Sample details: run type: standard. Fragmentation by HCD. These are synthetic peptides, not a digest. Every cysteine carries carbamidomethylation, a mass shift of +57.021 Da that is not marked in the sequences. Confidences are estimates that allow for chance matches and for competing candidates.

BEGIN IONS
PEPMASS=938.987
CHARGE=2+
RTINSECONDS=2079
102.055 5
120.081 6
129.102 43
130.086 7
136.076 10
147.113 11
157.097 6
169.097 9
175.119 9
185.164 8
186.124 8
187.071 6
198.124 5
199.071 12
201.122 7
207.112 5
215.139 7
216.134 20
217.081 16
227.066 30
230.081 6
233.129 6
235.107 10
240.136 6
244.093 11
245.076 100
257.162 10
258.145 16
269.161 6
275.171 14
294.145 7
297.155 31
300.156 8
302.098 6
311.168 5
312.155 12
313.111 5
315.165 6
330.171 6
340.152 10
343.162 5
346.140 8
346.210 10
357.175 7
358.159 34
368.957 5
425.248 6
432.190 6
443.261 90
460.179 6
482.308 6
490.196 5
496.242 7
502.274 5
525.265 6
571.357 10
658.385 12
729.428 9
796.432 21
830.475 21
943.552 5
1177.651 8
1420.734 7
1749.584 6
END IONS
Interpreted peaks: 102.055 = a1+; 120.081 = immonium F; 129.102 = y1-H2O+; 130.086 = y1-NH3+; 147.113 = y1+; 157.097 = internal VG; 169.097 = internal PA; 187.071 = internal GE; 198.124 = internal SK-H2O; 207.112 = internal SF-CO; 215.139 = internal IT; 216.134 = internal SK; 217.081 = a2+; 227.066 = b2-H2O+; 235.107 = internal SF; 244.093 = internal GGE; 245.076 = b2+; 257.162 = y2-H2O+; 258.145 = y2-NH3+; 275.171 = y2+; 297.155 = internal PAQ; 330.171 = a3+; 340.152 = b3-H2O+; 343.162 = internal VGGE; 346.210 = y3+; 358.159 = b3+; 425.248 = y4-H2O+; 443.261 = y4+; 496.242 = b5-H2O+; 571.357 = y5+; 658.385 = y6+; 729.428 = y7+; 830.475 = y8+; 943.552 = y9+; 1177.651 = y11+; 1420.734 = y14+
Putative peptide: EDLVGGESFITASKPAQK
Chance of being right: 99%
PTMs: none | Explained intensity: 74% | Precursor neutral mass: 1875.959 Da